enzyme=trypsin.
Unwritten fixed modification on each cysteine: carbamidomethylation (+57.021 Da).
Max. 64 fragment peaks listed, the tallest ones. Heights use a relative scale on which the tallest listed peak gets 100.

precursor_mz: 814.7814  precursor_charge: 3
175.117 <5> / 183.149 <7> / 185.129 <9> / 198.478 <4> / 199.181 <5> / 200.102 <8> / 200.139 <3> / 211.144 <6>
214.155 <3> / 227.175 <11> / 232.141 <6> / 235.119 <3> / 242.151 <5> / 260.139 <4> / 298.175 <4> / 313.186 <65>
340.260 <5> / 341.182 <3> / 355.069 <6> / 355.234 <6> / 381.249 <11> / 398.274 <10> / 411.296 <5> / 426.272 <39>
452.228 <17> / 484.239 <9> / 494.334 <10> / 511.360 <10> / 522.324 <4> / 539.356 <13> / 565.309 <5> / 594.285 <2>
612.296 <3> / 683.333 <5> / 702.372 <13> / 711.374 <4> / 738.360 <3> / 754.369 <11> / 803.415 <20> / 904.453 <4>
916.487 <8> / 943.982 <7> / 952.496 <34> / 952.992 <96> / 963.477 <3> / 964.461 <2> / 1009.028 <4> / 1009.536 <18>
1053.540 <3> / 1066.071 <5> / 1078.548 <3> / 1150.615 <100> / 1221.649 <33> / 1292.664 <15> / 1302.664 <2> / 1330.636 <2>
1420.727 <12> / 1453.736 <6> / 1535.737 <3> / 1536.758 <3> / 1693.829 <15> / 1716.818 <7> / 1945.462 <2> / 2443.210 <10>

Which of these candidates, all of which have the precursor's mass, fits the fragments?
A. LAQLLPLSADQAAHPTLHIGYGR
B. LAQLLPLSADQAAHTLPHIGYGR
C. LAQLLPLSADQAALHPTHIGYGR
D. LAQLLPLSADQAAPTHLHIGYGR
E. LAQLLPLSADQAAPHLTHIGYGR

E.

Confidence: 99%
Marked peaks:
mz,ion
175.117,y1
183.149,int(LP-CO)
185.129,b2
199.181,int(LL-CO)
200.102,int(AQ)
211.144,int(LP)
214.155,int(QL-CO)
227.175,int(LL)
232.141,y2
235.119,int(PH)
242.151,int(QL)
298.175,int(PLS)
313.186,b3
355.234,int(QLL)
398.274,a4
426.272,b4
452.228,y4
484.239,int(PLSAD)
511.360,a5
522.324,b5-NH3
539.356,b5
565.309,y5
612.296,int(PLSADQ)
702.372,y6
803.415,y7
916.487,y8
943.982,y18-NH3++
952.496,y18++
1009.028,y19++
1053.540,y9
1150.615,y10
1221.649,y11
1292.664,y12
1420.727,y13
1693.829,y16